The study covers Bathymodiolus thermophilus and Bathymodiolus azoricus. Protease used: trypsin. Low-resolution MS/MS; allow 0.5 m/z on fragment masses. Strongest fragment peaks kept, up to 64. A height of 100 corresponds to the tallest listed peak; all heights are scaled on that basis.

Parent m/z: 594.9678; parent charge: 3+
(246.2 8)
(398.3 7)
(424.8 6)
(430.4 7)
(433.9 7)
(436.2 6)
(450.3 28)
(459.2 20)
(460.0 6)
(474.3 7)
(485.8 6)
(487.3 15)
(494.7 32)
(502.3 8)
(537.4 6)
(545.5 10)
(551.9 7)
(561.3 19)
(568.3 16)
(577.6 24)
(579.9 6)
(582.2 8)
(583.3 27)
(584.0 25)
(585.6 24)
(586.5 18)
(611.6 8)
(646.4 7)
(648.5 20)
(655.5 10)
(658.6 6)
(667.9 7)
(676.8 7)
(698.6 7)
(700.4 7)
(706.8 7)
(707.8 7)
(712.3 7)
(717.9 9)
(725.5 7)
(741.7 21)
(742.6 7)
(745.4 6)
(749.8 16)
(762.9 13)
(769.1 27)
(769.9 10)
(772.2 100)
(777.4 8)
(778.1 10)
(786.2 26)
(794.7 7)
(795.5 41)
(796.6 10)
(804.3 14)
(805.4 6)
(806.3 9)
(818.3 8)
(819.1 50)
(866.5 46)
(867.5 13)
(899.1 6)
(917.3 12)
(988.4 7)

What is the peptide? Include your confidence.
VESWSQSIAFSSDIVK - very high

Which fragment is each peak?
- 246.2: y2
- 398.3: y7++
- 433.9: y8++
- 450.3: b8-H2O++
- 459.2: b8++
- 474.3: y4
- 494.7: b9++
- 502.3: b4
- 561.3: y5
- 568.3: b10++
- 611.6: b11++
- 648.5: y6
- 655.5: b12++
- 778.1: y14++
- 795.5: y7
- 796.6: y7 13C
- 804.3: b7
- 805.4: b7 13C
- 819.1: b15++
- 866.5: y8
- 867.5: y8 13C
- 917.3: b8
- 988.4: b9

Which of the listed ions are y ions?
y2, y4, y5, y6, y7, y8 and y14.